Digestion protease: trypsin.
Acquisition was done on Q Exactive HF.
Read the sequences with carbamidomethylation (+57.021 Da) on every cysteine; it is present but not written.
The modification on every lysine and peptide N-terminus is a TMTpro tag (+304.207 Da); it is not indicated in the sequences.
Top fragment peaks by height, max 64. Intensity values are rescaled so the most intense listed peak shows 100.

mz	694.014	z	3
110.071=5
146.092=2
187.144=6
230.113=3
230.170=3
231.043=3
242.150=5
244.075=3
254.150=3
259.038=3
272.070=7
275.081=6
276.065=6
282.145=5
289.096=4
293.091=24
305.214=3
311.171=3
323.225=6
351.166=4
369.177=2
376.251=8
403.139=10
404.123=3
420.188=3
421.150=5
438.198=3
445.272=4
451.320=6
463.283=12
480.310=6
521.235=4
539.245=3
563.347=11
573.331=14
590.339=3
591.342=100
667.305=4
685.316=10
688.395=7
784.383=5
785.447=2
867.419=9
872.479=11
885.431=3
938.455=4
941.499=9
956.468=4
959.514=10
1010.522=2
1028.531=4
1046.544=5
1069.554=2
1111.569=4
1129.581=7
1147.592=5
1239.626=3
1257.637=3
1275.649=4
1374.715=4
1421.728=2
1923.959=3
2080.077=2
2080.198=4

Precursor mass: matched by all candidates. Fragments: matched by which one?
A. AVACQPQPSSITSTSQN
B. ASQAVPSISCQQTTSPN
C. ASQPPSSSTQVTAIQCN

C = ASQPPSSSTQVTAIQCN. Matching b and y ions: 1 for A, 4 for B and 13 for C.

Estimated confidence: very high
What each peak is: 591.342 -> b3 | 293.091 -> y2 | 573.331 -> b3-H2O | 463.283 -> b2 | 563.347 -> a3 | 872.479 -> b6 | 959.514 -> b7 | 403.139 -> y3-H2O | 941.499 -> b7-H2O | 376.251 -> b1 | 688.395 -> b4 | 1129.581 -> b9-H2O | 276.065 -> y2-NH3 | 275.081 -> y2-H2O | 1046.544 -> b8 | 421.150 -> y3 | 1147.592 -> b9 | 282.145 -> int. PPS | 242.150 -> int. IQ | 1374.715 -> b11 | 1028.531 -> b8-H2O | 289.096 -> int. QC | 1275.649 -> b10 | 445.272 -> b2-H2O | 305.214 -> cleaved tag | 230.113 -> int. TQ | 404.123 -> y3-NH3 | 1257.637 -> b10-H2O | 369.177 -> int. PPSS | 785.447 -> b5